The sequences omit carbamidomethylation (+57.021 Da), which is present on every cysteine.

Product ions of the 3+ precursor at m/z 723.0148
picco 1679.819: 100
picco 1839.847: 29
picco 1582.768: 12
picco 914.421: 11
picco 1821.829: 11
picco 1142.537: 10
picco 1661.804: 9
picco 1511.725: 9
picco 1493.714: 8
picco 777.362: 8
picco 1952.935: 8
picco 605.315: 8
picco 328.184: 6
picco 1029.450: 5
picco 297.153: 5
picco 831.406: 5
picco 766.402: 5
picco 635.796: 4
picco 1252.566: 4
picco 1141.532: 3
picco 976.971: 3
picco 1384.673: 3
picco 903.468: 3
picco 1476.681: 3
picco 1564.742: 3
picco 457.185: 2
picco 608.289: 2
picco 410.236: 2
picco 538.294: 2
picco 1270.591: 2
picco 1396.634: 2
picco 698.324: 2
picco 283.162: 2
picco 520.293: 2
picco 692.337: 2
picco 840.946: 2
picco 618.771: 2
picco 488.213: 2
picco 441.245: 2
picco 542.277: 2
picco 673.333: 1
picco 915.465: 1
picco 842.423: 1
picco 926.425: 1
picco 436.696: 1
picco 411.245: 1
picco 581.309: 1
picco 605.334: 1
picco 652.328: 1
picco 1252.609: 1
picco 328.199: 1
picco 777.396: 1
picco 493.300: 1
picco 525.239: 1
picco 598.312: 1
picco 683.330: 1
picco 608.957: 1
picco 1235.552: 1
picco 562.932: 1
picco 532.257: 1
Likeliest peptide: DVLCPAQLQLDHGDFWPR (confident, 99%)
Mods: only the fixed ones; Formula: C97H143N27O28S; Intensity explained: 83%; From protein: C3/C5 convertase (si:ch1073-280e3.1, A0A8C9ZQZ6); Protein positions: 103-120; Measured neutral mass: 2166.023 Da; Residues whose order the peaks leave open: D1-V2, G13-D14, F15-R18
Matched peaks: 297.153 [int(PAQ)]; 328.184 [b3]; 410.236 [int(PAQL)]; 441.245 [int(AQLQ)]; 457.185 [int(CPAQ)]; 488.213 [b4]; 538.294 [int(PAQLQ)]; 605.315 [y4]; 635.796 [y10++]; 683.330 [y11-H2O++]; 692.337 [y11++]; 777.362 [y6]; 831.406 [y14-H2O++]; 914.421 [y7]; 976.971 [y16++]; 1029.450 [y8]; 1142.537 [y9]; 1252.566 [y10-H2O]; 1270.591 [y10]; 1493.714 [y12-H2O]; 1511.725 [y12]; 1564.742 [y13-H2O]; 1582.768 [y13]; 1661.804 [y14-H2O]; 1679.819 [y14]; 1821.829 [y15-H2O]; 1839.847 [y15]; 1952.935 [y16]

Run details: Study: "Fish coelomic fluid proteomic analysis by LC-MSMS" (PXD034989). Proteins were subjected to digestion with trypsin. Acquired on timsTOF Pro.